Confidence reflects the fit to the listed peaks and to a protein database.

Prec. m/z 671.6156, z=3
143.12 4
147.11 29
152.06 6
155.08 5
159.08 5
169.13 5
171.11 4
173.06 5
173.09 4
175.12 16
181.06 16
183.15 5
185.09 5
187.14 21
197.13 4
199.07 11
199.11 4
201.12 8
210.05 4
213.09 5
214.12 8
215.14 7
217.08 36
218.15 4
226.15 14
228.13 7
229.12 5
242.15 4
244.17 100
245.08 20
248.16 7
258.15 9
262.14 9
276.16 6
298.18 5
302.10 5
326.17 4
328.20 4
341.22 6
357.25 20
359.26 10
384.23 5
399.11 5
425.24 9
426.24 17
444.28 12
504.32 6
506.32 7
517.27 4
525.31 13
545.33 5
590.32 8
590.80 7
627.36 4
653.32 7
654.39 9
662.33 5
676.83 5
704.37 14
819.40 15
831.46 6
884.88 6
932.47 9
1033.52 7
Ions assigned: y1 at 147.11 | y5 at 590.32 | y6 at 704.37 | y7 at 819.40 | y8 at 932.47 | y9 at 1033.52 | y9++ at 517.27 | y10++ at 590.80 | y12++ at 676.83 | y16++ at 884.88 | b2 at 245.08 | b3 at 302.10 | b4-H2O at 399.11 | a2 at 217.08
Likeliest peptide: DEGDEDGDFTIDNGTERK (very strong, 98%)
Modified residues: none | Chemical formula: C80H121N23O38 | Species: Caenorhabditis elegans | Measured neutral mass: 2011.825 Da

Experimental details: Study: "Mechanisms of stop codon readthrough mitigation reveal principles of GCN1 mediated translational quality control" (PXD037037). Organisms in this study: Caenorhabditis elegans and Homo sapiens. Digested with trypsin. The instrument was Q Exactive HF, and the fragmentation method was HCD.